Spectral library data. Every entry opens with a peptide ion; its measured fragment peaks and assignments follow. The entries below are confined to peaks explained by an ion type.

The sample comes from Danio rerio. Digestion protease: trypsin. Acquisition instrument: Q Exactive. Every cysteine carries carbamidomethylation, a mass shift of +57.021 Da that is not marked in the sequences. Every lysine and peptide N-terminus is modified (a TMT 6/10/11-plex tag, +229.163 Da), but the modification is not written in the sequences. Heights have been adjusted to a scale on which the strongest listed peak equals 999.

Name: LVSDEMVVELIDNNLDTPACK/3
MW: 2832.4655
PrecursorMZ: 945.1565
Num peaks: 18
102.056 66 imm E
104.053 124 imm M
229.119 126 internal VE
230.078 85 internal DN
230.171 391 intact tag
343.254 107 b1
376.277 124 y1
536.308 222 y2
607.348 92 y3
644.383 316 b4
704.398 720 y4
773.426 706 b5
805.447 111 y5
904.465 999 b6
920.470 243 y6
1003.539 551 b7
1102.599 207 b8
1231.651 197 b9
ID confidence: almost certain

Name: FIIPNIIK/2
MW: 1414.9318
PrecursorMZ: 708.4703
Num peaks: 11
212.103 131 internal PN
230.170 999 intact tag
325.188 139 internal IPN
349.245 131 a1
376.276 464 y1
377.239 686 b1
462.328 257 a2
489.360 106 y2
490.324 794 b2
603.407 386 b3
813.539 550 y5
ID confidence: almost certain

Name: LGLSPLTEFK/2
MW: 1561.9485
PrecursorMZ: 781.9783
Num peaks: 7
230.170 999 intact tag
343.254 335 b1
376.276 466 y1
400.276 116 b2
513.361 192 b3
600.392 205 b4
963.566 189 y6
ID confidence: almost certain

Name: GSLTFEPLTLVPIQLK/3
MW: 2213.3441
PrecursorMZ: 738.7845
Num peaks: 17
120.081 202 imm F
183.149 236 internal PL-CO
211.144 140 internal PL
230.170 236 intact tag
339.203 140 internal PIQ
376.276 180 y1
487.308 47 b3
489.361 198 y2
588.356 234 b4
617.419 192 y3
707.428 66 a5
717.411 48 b5-H2O
735.423 80 b5
827.554 485 y5
836.473 160 a6
864.467 999 b6
1157.642 71 b9-H2O
ID confidence: almost certain